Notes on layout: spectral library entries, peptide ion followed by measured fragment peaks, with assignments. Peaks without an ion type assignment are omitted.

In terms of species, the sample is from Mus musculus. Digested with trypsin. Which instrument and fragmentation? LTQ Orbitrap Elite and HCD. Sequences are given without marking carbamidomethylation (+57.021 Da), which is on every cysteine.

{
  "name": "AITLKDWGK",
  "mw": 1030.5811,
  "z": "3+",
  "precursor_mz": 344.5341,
  "mz": [129.102, 130.086, 147.113, 157.134, 159.092, 185.129, 186.124, 204.135, 308.659, 317.173, 373.714, 390.214, 415.232, 424.237, 430.210, 458.261, 487.230, 505.241, 615.324, 633.334, 746.418],
  "intensity": [65, 16, 27, 100, 19, 11, 6, 16, 6, 8, 14, 37, 4, 24, 5, 10, 5, 36, 8, 60, 12],
  "label": ["y1-H2O", "y1-NH3", "y1", "a2", "immonium W", "b2", "y2-H2O", "y2", "y5-NH3²⁺", "y5²⁺", "y6²⁺", "y3", "y7-H2O²⁺", "y7²⁺", "internal KDW", "internal TLKD", "y4-H2O", "y4", "y5-H2O", "y5", "y6"]
}
Estimated probability: 99%

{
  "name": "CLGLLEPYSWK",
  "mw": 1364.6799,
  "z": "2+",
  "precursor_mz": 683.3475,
  "mz": [129.102, 133.043, 136.075, 143.118, 147.113, 159.091, 171.112, 215.139, 243.134, 246.127, 274.121, 331.144, 333.193, 416.232, 420.226, 444.228, 680.341, 791.372, 809.382, 922.467, 1035.552, 1092.574],
  "intensity": [31, 12, 23, 9, 10, 11, 13, 9, 10, 100, 35, 47, 7, 10, 11, 10, 49, 12, 15, 30, 12, 61],
  "label": ["y1-H2O", "a1", "immonium Y", "internal LG-CO", "y1", "immonium W", "internal LG", "internal LE-CO", "internal LE", "a2", "b2", "b3", "y2", "a4", "y3", "b4", "y5", "y6-H2O", "y6", "y7", "y8", "y9"]
}
Estimated probability: 99%

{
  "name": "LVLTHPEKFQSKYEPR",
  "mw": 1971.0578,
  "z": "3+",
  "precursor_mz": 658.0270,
  "mz": [120.080, 136.076, 175.119, 185.164, 213.160, 227.102, 235.120, 239.112, 255.145, 272.172, 352.199, 564.273, 587.308, 591.824, 592.321, 704.864, 764.887, 773.400, 779.400, 880.452, 907.452, 1054.533, 1408.727, 1409.724],
  "intensity": [16, 23, 34, 68, 45, 14, 13, 18, 11, 100, 11, 28, 24, 10, 11, 92, 12, 26, 26, 36, 14, 23, 24, 26],
  "label": ["immonium F", "immonium Y", "y1", "a2", "b2", "internal PE", "internal HP", "internal TH", "y2-NH3", "y2", "internal LTH", "y4", "y14³⁺", "y9²⁺", "y9²⁺ 13C", "y11²⁺", "y12-NH3²⁺", "y12²⁺", "y6", "y14²⁺", "y7", "y8", "y11", "y11 13C"]
}
Estimated probability: 99%